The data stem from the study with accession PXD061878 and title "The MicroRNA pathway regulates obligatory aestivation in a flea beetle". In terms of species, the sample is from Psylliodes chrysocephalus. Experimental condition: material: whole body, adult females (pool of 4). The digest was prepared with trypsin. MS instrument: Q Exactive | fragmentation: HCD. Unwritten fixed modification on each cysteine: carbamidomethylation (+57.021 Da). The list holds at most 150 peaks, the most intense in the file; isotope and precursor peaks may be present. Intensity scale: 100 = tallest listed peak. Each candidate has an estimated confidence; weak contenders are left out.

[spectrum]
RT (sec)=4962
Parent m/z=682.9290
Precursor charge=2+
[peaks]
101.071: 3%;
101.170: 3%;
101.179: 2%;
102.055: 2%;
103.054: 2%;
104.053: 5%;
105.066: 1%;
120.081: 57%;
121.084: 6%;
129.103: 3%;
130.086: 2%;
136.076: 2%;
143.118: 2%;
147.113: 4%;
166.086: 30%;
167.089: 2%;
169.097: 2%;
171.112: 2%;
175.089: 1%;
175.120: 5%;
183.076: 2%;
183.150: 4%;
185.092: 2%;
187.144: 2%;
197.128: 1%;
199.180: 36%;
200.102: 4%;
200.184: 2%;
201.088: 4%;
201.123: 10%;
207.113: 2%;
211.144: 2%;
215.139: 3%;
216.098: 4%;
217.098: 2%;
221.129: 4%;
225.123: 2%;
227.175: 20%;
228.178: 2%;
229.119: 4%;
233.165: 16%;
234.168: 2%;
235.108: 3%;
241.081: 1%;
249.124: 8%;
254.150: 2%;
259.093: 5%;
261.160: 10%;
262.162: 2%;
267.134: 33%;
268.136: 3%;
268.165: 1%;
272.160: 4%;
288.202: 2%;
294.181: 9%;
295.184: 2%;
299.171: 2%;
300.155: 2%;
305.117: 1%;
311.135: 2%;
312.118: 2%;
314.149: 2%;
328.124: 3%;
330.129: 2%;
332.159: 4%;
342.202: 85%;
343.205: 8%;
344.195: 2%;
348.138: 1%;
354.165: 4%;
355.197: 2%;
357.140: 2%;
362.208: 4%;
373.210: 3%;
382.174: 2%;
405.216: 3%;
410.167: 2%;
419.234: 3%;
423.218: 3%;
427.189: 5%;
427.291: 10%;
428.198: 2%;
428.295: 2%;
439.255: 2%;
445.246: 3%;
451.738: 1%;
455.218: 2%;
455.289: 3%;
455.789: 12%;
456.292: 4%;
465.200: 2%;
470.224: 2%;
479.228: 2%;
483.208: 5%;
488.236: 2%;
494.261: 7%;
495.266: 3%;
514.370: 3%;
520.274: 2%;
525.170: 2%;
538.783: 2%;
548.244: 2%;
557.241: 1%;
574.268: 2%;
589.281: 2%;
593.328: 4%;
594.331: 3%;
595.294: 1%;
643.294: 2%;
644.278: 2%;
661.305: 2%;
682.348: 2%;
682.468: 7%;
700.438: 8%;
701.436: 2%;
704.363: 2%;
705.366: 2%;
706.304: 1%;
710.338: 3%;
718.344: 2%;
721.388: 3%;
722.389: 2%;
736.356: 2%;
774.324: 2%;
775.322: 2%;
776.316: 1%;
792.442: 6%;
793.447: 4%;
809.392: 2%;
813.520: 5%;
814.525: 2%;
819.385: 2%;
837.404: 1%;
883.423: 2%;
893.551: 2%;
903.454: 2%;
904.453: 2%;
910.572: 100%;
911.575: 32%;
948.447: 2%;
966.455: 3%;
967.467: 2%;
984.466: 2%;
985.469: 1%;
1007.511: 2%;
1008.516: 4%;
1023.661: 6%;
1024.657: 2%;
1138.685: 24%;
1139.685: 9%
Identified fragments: 175.120 [y1+ +R] | 288.202 [y2+ +L] | 514.370 [y4+ +LL] | 700.438 [y6+ +GE] | 813.520 [y7+ +L] | 910.572 [y8+ +P] | 455.789 [y8++] | 1023.661 [y9+ +I] | 1138.685 [y10+ +D] | 227.175 [b2+ +LI] | 342.202 [b3+ +D] | 455.289 [b4+ +I] | 893.551 [y8-NH3+] | 199.180 [a2+] | 427.291 [a4+] | 143.118 [internal LG-CO] | 171.112 [internal LG] | 183.150 [internal IP-CO] | 201.123 [internal ID-CO] | 211.144 [internal IP] | 229.119 [internal ID] | 268.165 [internal PLG] | 300.155 [internal LGE] | 439.255 [internal IDIP] | 102.055 [Imm-E] | 200.184 [a2+ M+1] | 228.178 [b2+ M+1] | 343.205 [b3+ M+1] | 428.295 [a4+ M+1] | 456.292 [y8++ M+1] | 701.436 [y6+ M+1] | 814.525 [y7+ M+1] | 911.575 [y8+ M+1] | 1024.657 [y9+ M+1] | 1139.685 [y10+ M+1]
Rank 1: LIDIPLGELLLR [almost certain]
Calculated monoisotopic mass: 1363.8439 Da; Share of listed intensity explained: 49%; Backbone bonds with an ion: 8 of 11; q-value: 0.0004; Protein match: Firefly luciferase (PSYICH_LOCUS8292, A0A9P0CWL5); Position in protein: 18-29